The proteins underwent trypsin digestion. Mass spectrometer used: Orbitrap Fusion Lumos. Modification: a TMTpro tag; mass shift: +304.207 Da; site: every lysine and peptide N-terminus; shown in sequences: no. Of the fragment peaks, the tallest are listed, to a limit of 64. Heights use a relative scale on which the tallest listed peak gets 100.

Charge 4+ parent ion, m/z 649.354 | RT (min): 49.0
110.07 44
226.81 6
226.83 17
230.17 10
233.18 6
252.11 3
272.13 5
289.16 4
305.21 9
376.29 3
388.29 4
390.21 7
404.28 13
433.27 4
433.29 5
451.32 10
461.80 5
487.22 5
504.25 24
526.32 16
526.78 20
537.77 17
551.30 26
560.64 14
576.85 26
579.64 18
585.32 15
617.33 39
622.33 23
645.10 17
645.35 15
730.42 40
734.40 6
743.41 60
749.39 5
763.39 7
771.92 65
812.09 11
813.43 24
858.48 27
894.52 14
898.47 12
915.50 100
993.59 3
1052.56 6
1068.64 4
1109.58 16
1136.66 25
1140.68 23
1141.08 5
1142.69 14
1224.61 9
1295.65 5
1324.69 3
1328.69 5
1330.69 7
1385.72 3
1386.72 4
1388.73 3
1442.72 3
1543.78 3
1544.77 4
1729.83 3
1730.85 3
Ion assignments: 289.16 y2; 390.21 y3; 504.25 y4; 617.33 y5; 730.42 y6; 858.48 y7; 915.50 y8; 1052.56 y9; 526.78 y9²⁺; 1109.58 y10; 1224.61 y11; 1295.65 y12; 1442.72 y13; 1729.83 y16; 433.27 b1; 433.29 b2²⁺; 461.80 b3²⁺; 526.32 b4²⁺; 576.85 b5²⁺; 743.41 b8²⁺; 771.92 b9²⁺; 560.64 b10³⁺; 579.64 b11³⁺; 622.33 b12³⁺; 272.13 y2-NH3; 487.22 y4-NH3; 898.47 y8-NH3; 734.40 b8-H2O²⁺; 645.10 parent-NH3⁴⁺; 252.11 GHG internal; 110.07 imm. H; 305.21 cleaved tag; 645.35 parent-NH3⁴⁺ iso1
Shortlist:
  QKGETFADGHGQLLNTNR (near certain)
Modified residues: only the fixed ones
Chemical formula: C99[13C]14H182N30[15N]4O35
Matched intensity: 69%
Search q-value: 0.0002
Residues the ladder does not order: N17-R18